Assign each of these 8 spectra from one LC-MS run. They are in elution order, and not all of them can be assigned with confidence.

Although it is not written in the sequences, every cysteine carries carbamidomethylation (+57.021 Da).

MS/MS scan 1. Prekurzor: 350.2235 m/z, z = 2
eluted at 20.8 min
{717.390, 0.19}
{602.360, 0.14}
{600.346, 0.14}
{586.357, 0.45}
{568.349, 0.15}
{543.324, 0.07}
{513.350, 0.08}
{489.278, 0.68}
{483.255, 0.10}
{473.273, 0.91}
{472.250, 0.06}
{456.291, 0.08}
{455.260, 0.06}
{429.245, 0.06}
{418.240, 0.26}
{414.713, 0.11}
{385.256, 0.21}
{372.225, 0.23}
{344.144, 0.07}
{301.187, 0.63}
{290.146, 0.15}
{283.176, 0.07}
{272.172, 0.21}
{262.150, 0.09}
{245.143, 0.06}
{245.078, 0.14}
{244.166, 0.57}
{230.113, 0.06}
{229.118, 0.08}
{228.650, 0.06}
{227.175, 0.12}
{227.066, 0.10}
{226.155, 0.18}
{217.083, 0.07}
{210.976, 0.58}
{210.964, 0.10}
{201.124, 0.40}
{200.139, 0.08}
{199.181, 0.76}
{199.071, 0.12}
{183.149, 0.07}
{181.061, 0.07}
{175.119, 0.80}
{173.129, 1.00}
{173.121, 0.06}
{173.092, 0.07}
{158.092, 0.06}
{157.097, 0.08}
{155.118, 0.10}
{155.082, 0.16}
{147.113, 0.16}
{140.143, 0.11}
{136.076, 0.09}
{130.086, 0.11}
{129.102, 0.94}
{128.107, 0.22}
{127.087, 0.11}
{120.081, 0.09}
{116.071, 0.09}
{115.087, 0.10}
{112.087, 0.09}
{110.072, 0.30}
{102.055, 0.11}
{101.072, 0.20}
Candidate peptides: {"LLTAGPK": "confident"}
Precursor mass error: -0.3 ppm; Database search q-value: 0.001; Organism: Macrostomum lignano; Precursor neutral mass: 698.432 Da; Residues whose order the peaks leave open: none
Identified fragments: 129.102 [y1-H2O], 473.273 [y5], 199.181 [a2], 301.187 [y3], 244.166 [y2], 586.357 [y6], 372.225 [y4], 226.155 [y2-H2O], 147.113 [y1], 568.349 [y6-H2O], 227.175 [b2], 130.086 [y1-NH3], 283.176 [y3-H2O], 455.260 [y5-H2O], 230.113 [internal-TAG]
Probable co-eluting peptide: TVEDIAKDR [z=3] - 175.119 [y1], 201.124 [b2], 290.146 [y2], 418.240 [y3], 489.278 [y4], 602.360 [y5], 717.390 [y6]

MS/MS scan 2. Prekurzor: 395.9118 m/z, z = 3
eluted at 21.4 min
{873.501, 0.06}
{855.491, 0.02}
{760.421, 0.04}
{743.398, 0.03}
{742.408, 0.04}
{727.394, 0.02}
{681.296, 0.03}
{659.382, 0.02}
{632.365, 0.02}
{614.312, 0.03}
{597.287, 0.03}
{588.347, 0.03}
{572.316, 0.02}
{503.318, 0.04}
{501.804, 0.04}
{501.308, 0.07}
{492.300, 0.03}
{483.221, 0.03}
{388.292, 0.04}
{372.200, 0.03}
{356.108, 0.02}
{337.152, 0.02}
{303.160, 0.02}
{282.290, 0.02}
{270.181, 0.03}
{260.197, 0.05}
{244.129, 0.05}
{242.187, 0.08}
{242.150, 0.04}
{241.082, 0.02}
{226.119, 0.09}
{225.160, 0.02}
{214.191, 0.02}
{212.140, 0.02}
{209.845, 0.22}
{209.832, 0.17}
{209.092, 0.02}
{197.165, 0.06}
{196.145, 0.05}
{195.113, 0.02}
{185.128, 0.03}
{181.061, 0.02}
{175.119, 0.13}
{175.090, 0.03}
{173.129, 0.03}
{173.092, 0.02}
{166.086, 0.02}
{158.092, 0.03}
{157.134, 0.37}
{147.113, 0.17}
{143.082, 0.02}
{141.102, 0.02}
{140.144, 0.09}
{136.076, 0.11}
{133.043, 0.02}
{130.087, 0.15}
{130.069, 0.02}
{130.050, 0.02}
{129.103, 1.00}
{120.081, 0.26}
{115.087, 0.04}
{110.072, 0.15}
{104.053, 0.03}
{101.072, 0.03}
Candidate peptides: {"AIKIQEDKIK": "confident"}
Precursor mass error: +0.6 ppm; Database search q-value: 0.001; Precursor neutral mass: 1184.714 Da; Residues whose order the peaks leave open: A1-I2
Identified fragments: 129.103 [y1-H2O], 157.134 [a2], 147.113 [y1], 130.087 [y1-NH3], 242.187 [y2-H2O], 501.308 [y8(2+)], 873.501 [y7], 260.197 [y2], 742.408 [y6-H2O], 760.421 [y6], 503.318 [y4], 388.292 [y3], 101.072 [imm Q], 185.128 [b2], 743.398 [y6-NH3], 372.200 [y6-NH3(2+)], 492.300 [y8-H2O(2+)], 632.365 [y5], 855.491 [y7-H2O]

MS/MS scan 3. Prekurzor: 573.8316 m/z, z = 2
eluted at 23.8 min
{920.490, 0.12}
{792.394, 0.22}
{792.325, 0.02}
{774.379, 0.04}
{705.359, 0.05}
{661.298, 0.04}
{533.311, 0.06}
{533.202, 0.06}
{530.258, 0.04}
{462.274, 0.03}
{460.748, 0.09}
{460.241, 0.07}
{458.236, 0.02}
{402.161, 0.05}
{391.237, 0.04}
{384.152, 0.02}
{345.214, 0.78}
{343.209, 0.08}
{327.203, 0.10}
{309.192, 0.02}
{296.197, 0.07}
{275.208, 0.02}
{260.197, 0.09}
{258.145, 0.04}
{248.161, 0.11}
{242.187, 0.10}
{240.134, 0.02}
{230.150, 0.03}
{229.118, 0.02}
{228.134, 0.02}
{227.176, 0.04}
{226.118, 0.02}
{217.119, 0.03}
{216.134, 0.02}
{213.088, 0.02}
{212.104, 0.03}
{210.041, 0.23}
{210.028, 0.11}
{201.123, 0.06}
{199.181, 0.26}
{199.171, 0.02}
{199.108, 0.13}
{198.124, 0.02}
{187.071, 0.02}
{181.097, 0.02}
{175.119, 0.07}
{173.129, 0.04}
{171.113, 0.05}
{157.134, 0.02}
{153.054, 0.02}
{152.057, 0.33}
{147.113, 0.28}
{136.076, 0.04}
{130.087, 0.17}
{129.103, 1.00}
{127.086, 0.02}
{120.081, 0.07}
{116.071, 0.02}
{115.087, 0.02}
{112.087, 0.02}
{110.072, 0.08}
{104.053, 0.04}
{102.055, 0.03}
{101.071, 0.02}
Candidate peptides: {"ILKSGDAAMIK": "confident"}
Precursor mass error: +0.7 ppm; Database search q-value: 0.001; Precursor neutral mass: 1145.649 Da; Residues whose order the peaks leave open: G5-D6
Identified fragments: 129.103 [y1-H2O], 147.113 [y1], 199.181 [a2], 792.394 [y8], 130.087 [y1-NH3], 920.490 [y9], 242.187 [y2-H2O], 260.197 [y2], 460.748 [y9(2+)], 533.311 [y5], 705.359 [y7], 774.379 [y8-H2O], 104.053 [imm M], 227.176 [b2], 391.237 [y3], 462.274 [y4]

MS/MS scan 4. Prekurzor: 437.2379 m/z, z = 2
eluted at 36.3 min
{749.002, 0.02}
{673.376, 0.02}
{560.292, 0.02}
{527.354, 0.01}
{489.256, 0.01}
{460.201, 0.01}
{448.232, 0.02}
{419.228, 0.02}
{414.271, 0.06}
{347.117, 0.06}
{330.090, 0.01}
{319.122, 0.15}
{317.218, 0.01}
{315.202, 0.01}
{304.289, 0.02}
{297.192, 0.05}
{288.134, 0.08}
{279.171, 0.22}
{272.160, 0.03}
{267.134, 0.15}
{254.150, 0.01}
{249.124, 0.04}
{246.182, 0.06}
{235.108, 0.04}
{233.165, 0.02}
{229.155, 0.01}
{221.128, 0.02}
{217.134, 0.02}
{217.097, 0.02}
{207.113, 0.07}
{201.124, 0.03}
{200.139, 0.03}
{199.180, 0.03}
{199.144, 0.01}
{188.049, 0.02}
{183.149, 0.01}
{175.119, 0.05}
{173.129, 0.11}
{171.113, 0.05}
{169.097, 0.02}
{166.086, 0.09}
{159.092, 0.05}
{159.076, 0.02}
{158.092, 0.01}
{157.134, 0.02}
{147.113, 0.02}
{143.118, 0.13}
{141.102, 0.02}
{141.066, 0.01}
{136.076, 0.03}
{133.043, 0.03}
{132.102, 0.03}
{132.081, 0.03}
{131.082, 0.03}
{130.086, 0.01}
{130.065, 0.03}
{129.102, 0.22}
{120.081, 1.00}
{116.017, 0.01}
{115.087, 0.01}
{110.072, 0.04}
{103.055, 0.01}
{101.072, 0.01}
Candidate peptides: no confident match
Precursor neutral mass: 872.461 Da

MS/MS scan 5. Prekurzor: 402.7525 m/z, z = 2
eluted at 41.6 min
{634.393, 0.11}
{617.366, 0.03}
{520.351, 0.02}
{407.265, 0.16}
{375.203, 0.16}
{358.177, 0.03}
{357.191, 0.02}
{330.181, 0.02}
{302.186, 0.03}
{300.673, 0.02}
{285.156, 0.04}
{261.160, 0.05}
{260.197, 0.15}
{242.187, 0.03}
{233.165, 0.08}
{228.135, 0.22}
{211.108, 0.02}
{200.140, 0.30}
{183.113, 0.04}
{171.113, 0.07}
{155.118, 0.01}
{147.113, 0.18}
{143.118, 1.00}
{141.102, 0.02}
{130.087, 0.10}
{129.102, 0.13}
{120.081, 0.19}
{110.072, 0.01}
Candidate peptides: {"GINIFLK": "likely", "GLNIFLK": "unlikely"}
Mass alone cannot separate the I and L versions.
Precursor neutral mass: 803.490 Da
Identified fragments (top candidate): 143.118 [a2], 200.140 [internal-IN-CO], 228.135 [internal-IN], 120.081 [imm F], 147.113 [y1], 375.203 [internal-NIF], 407.265 [y3], 260.197 [y2], 129.102 [y1-H2O], 634.393 [y5], 130.087 [y1-NH3], 233.165 [internal-IF-CO], 171.113 [b2], 261.160 [internal-IF], 285.156 [b3], 617.366 [y5-NH3], 242.187 [y2-H2O], 520.351 [y4]

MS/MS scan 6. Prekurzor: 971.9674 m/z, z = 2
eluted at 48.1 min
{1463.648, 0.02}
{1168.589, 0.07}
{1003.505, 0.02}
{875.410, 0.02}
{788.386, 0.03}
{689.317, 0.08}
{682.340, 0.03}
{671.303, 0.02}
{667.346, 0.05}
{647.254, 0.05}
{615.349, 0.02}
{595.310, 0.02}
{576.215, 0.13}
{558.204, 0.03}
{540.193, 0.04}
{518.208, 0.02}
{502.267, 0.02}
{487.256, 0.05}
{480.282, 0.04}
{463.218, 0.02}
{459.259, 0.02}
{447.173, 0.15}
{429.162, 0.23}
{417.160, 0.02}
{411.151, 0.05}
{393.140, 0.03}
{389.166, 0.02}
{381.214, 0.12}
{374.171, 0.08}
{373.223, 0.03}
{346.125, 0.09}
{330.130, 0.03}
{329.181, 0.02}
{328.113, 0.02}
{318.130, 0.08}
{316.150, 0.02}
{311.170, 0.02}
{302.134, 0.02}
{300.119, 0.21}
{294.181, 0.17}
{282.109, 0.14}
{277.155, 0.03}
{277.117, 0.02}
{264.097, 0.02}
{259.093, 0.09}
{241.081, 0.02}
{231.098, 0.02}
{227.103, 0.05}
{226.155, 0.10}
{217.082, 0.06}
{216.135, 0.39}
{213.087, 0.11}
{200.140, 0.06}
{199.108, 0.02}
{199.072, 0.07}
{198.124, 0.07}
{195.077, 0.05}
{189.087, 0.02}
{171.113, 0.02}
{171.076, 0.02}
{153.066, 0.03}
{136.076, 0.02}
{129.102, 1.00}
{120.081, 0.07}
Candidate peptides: unidentified
Precursor neutral mass: 1941.920 Da

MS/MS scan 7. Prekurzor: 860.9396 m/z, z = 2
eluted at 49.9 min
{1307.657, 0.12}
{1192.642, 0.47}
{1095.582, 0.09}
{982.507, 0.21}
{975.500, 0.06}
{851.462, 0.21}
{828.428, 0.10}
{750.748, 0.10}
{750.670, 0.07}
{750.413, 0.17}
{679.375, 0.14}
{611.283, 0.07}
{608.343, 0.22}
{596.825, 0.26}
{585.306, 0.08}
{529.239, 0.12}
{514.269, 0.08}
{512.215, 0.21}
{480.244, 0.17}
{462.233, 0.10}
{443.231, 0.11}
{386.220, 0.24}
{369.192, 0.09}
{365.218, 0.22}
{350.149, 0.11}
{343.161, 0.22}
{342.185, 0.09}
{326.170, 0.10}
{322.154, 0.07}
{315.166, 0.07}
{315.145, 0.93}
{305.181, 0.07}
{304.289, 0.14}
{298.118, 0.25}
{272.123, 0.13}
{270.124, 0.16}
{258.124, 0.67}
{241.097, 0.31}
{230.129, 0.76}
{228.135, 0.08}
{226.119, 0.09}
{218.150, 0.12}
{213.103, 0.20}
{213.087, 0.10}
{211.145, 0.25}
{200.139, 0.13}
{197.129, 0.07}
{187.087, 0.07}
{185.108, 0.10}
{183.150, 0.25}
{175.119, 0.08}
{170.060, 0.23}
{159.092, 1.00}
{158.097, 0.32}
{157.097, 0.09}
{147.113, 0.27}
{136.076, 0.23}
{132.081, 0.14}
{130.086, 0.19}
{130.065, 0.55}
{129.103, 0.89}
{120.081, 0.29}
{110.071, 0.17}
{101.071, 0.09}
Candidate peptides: no peptide assigned
Precursor neutral mass: 1719.865 Da

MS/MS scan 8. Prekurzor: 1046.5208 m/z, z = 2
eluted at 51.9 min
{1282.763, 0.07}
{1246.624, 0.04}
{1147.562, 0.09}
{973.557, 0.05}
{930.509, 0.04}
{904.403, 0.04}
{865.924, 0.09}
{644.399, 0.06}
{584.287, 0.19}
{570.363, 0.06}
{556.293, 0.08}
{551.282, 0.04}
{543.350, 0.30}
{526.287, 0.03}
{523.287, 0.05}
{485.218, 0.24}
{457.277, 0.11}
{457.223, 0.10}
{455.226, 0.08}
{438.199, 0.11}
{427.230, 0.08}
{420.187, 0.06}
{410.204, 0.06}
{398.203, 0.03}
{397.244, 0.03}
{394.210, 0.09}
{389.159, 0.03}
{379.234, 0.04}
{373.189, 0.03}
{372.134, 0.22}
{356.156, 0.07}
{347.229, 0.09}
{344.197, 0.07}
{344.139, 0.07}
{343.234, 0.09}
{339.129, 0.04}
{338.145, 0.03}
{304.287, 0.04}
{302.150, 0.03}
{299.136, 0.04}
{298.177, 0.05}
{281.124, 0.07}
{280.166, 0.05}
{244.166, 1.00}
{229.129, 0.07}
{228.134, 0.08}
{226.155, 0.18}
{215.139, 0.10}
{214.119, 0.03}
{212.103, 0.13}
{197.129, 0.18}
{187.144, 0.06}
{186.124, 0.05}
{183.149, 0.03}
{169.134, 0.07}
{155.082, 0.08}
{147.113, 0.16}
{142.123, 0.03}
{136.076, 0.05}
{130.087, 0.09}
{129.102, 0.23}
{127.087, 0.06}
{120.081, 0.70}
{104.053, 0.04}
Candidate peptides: {"LTFPGGCLVGCTAGMINVPK": "confident"}
Precursor mass error: -2.1 ppm; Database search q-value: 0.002; Precursor neutral mass: 2091.027 Da; Residues whose order the peaks leave open: L1-T2, P4-L8, G10-C11, T12-M15
Identified fragments: 244.166 [y2], 120.081 [imm F], 485.218 [internal-PGGCL], 129.102 [y1-H2O], 372.134 [internal-PGGC], 584.287 [internal-PGGCLV], 197.129 [b2-H2O], 226.155 [y2-H2O], 147.113 [y1], 212.103 [internal-PGG], 457.277 [y4], 215.139 [b2], 1147.562 [y11], 130.087 [y1-NH3], 865.924 [y17(2+)], 343.234 [y3], 228.134 [internal-IN], 344.197 [b3-H2O], 187.144 [a2], 570.363 [y5], 186.124 [internal-NV-CO], 1246.624 [y12], 104.053 [imm M], 930.509 [y9], 302.150 [internal-FPG], 373.189 [internal-CLV], 214.119 [internal-NV]
Probable co-eluting peptide: GPSNVIENPVLSELTPVTVK [z=2] - 155.082 [b2], 347.229 [y3], 356.156 [b4], 455.226 [b5], 543.350 [y5], 644.399 [y6], 973.557 [y9], 1282.763 [y12]

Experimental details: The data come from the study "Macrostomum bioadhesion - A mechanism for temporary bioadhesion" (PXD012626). The sample originates from Macrostomum lignano. Experimental condition: strain: DV1. Digestion enzyme: trypsin. These are HCD spectra acquired on Q Exactive.